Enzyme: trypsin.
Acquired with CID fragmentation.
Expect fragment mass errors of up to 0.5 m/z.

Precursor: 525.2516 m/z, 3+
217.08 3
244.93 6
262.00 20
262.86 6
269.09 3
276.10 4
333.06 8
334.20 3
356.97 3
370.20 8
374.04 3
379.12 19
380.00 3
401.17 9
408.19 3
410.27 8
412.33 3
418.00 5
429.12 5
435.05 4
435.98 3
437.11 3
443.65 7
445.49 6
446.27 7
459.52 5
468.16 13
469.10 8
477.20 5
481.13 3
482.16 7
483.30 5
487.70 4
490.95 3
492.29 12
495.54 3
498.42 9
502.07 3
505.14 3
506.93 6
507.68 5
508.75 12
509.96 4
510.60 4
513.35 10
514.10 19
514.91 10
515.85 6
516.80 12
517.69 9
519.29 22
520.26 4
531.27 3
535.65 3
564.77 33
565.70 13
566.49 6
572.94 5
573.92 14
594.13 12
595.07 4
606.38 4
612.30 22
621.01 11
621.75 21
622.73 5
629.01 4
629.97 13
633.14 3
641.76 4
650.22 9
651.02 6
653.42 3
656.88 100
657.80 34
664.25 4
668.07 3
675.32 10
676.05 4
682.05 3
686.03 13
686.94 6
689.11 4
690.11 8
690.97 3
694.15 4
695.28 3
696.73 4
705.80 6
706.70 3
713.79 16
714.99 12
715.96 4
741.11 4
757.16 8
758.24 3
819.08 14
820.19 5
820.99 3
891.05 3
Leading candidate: FNAICHFFGYQAR (99%)
Calculated monoisotopic mass: 1572.7296 Da | Intensity explained: 29% | Backbone bonds with an ion: 8 of 12 | Observed mass: 1572.733 Da | Order taken from the database: G9-Y10, Q11-R13
What each peak is:
656.88 → y11^2+
564.77 → y9^2+
621.75 → y10^2+
262.00 → b2
713.79 → y12^2+
686.03 → b6
594.13 → y5
513.35 → y8^2+
333.06 → b3
686.94 → b6 M+1
595.07 → y5 M+1
374.04 → y3